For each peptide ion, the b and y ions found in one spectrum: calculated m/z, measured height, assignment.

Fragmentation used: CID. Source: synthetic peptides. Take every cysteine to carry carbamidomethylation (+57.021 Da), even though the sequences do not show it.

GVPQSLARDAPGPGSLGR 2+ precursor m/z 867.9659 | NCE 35
382.21 2 b4+
469.24 2 b5+
541.79 2 y11++
577.31 2 y12++
582.32 2 b6+
586.33 4 y6+
633.85 3 y13++
643.35 7 y7+
653.36 2 b7+
677.37 3 y14++
695.86 1 b15++
740.40 21 y8+
741.39 4 y15++
752.40 3 b16++
780.91 4 b17++
789.92 17 y16++
809.46 7 b8+
811.44 92 y9+
839.46 13 y17++
924.49 100 b9+
926.47 9 y10+
995.53 13 b10+
1092.58 2 b11+
1149.60 6 b12+
1246.65 1 b13+
1266.69 4 y13+
1303.68 2 b14+
1390.71 1 b15+
1503.79 1 b16+
1560.81 6 b17+
1578.83 4 y16+

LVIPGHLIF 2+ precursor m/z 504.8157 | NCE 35
166.09 7 y1+
213.16 50 b2+
279.17 2 y2+
326.24 29 b3+
342.20 1 y6++
365.73 3 b7++
392.25 1 y3+
398.74 32 y7++
422.28 23 b8++
423.30 2 b4+
448.27 2 y8++
586.33 1 y5+
683.39 100 y6+
730.46 4 b7+
796.47 49 y7+
843.55 20 b8+

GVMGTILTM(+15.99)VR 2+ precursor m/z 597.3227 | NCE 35
175.12 6 y1+
274.19 37 y2+
288.14 4 b3+
345.16 4 b4+
421.22 39 y3+
425.25 4 y7++
446.21 16 b5+
519.28 65 y9++
522.27 82 y4+
559.29 41 b6+
568.81 8 y10++
635.35 100 y5+
672.37 43 b7+
748.44 39 y6+
773.42 22 b8+
849.49 12 y7+
906.51 33 y8+
920.46 35 b9+
1019.53 27 b10+
1037.55 6 y9+

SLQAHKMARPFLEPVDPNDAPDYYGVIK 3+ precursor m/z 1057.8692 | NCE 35
537.28 3 b5+
579.35 1 y5+
634.34 2 b11++
665.37 3 b6+
676.33 2 y12++
690.88 3 b12++
742.41 9 y6+
755.40 14 b13++
796.41 2 b7+
803.93 2 b14++
831.90 4 y15++
853.46 10 b15++
857.44 2 y7+
867.45 2 b8+
910.98 100 b16++
952.97 1 y17++
954.49 8 y8+
1016.53 6 b18++
1023.55 6 b9+
1025.53 30 y9+
1026.50 17 y18++
1074.04 14 b19++
1075.03 5 y19++
1109.56 8 b20++
1140.56 3 y10+
1188.60 6 y21++
1215.60 9 b22++
1254.12 6 y22++
1254.60 9 y11+
1267.67 2 b11+
1297.13 1 b23++
1318.16 5 y23++
1351.65 47 y12+
1378.66 5 b24++
1380.76 2 b12+
1386.69 3 y24++
1422.21 4 y25++
1456.71 7 b26++
1466.68 5 y13+
1486.24 1 y26++
1509.80 5 b13+
1513.25 3 b27++
1662.80 4 y15+
1820.95 2 b16+

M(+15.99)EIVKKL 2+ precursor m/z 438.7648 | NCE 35
132.10 8 y1+
260.20 60 y2+
277.09 40 b2+
300.73 4 y5++
365.25 8 y6++
373.22 100 b6++
388.29 52 y3+
390.17 88 b3+
487.36 60 y4+
489.24 40 b4+
600.44 76 y5+
617.33 8 b5+
729.49 8 y6+
745.43 20 b6+

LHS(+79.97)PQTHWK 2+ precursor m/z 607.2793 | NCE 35
251.15 69 b2+
258.10 1 b4++
333.19 14 y2+
418.15 21 b3+
441.19 5 b7++
470.25 10 y3+
482.21 4 y7++
515.20 3 b4+
534.23 27 b8++
550.74 40 y8++
571.30 11 y4+
643.26 8 b5+
699.36 2 y5+
744.31 2 b6+
796.41 100 y6+
881.37 10 b7+
963.41 59 y7+
1067.45 5 b8+

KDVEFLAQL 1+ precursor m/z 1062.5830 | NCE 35
343.20 2 b3+
444.28 2 y4+
472.24 6 b4+
591.35 5 y5+
619.31 15 b5+
720.39 1 y6+
732.39 51 b6+
803.43 76 b7+
931.49 100 b8+
934.49 3 y8+

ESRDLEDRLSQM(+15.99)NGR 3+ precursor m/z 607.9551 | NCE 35
175.12 2 y1+
217.08 2 b2+
301.15 2 b5++
346.18 4 y3+
365.67 2 b6++
373.18 4 b3+
488.21 20 b4+
489.25 52 y8++
493.22 9 y4+
501.24 9 b8++
546.76 100 y9++
557.78 9 b9++
601.29 11 b5+
621.28 2 y5+
665.32 5 b11++
667.83 36 y11++
708.31 9 y6+
725.34 12 y12++
730.34 46 b6+
738.84 5 b12++
795.86 7 b13++
821.39 5 y7+
824.37 12 b14++
845.36 21 b7+

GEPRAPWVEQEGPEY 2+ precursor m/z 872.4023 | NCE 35
284.12 2 b3+
408.18 9 y3+
440.23 5 b4+
465.20 11 y4+
511.26 9 b5+
511.76 3 b9++
575.79 2 b10++
594.24 7 y5+
608.32 2 b6+
717.34 2 b13++
722.30 10 y6+
779.37 100 y13++
781.87 54 b14++
794.39 13 b7+
843.89 1 y14++
851.34 14 y7+
893.46 28 b8+
950.41 8 y8+
1022.51 19 b9+
1136.49 1 y9+
1150.56 16 b10+
1233.54 11 y10+
1279.61 25 b11+
1304.58 6 y11+
1336.63 15 b12+

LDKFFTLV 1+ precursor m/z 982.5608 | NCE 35
357.21 3 b3+
504.28 9 b4+
626.35 2 y5+
651.35 19 b5+
752.40 27 b6+
754.45 9 y6+
865.48 100 b7+